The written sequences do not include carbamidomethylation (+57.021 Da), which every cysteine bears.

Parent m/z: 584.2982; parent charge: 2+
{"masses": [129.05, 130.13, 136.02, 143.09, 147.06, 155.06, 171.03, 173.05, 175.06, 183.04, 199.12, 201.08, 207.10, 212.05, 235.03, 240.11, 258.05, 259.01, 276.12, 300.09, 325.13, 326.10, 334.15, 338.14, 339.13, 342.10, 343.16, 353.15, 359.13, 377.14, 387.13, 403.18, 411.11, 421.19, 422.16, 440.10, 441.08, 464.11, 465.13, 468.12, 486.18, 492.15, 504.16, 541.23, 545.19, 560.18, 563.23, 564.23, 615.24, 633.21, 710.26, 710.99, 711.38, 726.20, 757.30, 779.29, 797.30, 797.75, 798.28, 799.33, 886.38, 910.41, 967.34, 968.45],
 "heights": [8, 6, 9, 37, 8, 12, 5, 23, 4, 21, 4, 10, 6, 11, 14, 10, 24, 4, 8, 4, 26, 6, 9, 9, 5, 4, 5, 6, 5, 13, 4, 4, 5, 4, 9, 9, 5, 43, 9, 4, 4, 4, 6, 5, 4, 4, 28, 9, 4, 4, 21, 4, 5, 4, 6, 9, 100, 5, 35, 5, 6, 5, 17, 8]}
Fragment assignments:
y1-H2O	129.05
y1	147.06
a2	173.05
b2-H2O	183.04
b2	201.08
b3-H2O	240.11
b3	258.05
y2	276.12
a4	343.16
b4-H2O	353.15
y3-H2O	359.13
y3	377.14
b5-H2O	440.10
y4	464.11
y4 isotope	465.13
y5-H2O	545.19
y5	563.23
y5 isotope	564.23
y6	710.26
y7-H2O	779.29
y7	797.30
y8	910.41
y9	967.34
y9 isotope	968.45
Shortlist:
  EAGISFVSTEK (prob. 99%)
Calculated mass: 1166.5819 Da
Precursor error: -0.1 ppm
Explained intensity: 56%
Bonds covered: 9 of 10
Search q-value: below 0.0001
Protein: DegT/DnrJ/EryC1/StrS aminotransferase (Tery_4955, Q10V55)
Organism: Trichodesmium erythraeum
Neutral mass: 1166.582 Da
Residues whose order the peaks leave open: E1-A2

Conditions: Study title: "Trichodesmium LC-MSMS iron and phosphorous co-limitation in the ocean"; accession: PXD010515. Taxon: Trichodesmium erythraeum IMS101. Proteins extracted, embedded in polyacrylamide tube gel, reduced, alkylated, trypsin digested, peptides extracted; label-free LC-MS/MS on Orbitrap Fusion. Sample details: strain: IMS101. Proteins were proteolysed with trypsin. These spectra were measured on Orbitrap Fusion. MS2 resolution: low (0.5 m/z tolerance).